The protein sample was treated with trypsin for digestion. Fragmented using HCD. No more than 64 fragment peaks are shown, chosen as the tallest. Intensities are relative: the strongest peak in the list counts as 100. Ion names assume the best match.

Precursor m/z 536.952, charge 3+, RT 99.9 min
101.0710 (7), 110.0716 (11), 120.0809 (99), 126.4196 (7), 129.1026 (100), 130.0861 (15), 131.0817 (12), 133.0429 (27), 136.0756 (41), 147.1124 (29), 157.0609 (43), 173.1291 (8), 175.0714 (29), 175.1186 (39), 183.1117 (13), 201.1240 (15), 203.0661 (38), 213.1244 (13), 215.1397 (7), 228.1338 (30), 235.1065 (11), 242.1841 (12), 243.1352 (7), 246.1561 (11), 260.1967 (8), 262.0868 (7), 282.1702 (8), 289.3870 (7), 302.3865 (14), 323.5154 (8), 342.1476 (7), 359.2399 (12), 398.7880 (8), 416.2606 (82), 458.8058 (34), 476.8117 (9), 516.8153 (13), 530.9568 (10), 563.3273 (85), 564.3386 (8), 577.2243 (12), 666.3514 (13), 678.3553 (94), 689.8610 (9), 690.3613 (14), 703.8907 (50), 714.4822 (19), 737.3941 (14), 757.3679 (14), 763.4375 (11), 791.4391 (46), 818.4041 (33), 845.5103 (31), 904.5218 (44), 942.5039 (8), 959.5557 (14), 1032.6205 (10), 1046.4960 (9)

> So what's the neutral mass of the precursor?
That works out to 1607.834 Da: (m/z − 1.00728) × 3.

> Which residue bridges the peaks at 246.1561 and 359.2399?
Taking the difference yields 113.0838, in agreement with leucine or isoleucine (L/I), residue mass 113.0841.

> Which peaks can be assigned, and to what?
175.1186	y1 +R
246.1561	y2 +A
359.2399	y3 +L
416.2606	y4 +G
563.3273	y5 +F
282.1702	y5++
678.3553	y6 +D
791.4391	y7 +L
904.5218	y8 +I
1032.6205	y9 +K
516.8153	y9++
703.8907	y12++ +C[Carbamidomethyl]TL
203.0661	b2 +SD
577.2243	b5 +C[Carbamidomethyl]TL
818.4041	b7 +KI
175.0714	a2
215.1397	int(TL)
242.1841	int(LK)
262.0868	int(C[Carbamidomethyl]T)
120.0809	imm(F)
133.0429	imm(C(cam))

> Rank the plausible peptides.
  SDC[Carbamidomethyl]TLKILDFGLAR | 99%

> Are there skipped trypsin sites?
Yes, 1: after K6.

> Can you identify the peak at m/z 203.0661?
It is b2 at m/z 203.0661: the first 2 residues (SD), charge 1+.